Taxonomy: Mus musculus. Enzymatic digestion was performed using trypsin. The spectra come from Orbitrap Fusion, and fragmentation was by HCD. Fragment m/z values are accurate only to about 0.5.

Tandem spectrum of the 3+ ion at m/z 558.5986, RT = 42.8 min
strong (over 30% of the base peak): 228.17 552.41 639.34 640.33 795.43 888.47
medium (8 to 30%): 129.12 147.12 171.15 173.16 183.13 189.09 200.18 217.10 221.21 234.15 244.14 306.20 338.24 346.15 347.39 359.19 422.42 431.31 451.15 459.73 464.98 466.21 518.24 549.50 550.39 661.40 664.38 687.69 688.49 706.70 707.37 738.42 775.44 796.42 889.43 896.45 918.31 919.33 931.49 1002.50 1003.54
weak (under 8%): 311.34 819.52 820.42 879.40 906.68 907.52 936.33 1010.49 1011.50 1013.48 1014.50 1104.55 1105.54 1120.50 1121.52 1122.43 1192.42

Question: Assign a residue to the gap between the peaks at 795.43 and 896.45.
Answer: Observed difference: 101.02. Matching residue: threonine (T). Residue mass: 101.05.

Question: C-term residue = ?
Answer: Residue: arginine (R).

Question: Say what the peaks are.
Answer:
189.09: a2+
217.10: b2+
338.24: y2+
346.15: b3-H2O+
431.31: b8-H2O++
451.15: y3+
459.73: b9-H2O++
518.24: b5-H2O+ or b10++
552.41: y4+
639.34: y5+
640.33: y5+ isotope
664.38: b6+
738.42: y6+
795.43: y7+
796.42: y7+ isotope
879.40: b8+
896.45: y8+
936.33: b9+
1010.49: y9+
1011.50: y9+ isotope
1120.50: y10-H2O+
1121.52: y10-H2O+ isotope
1122.43: b11+

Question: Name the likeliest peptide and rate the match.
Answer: DTM(+15.99)TAQNTGVSTLYR
Confidence: 0.99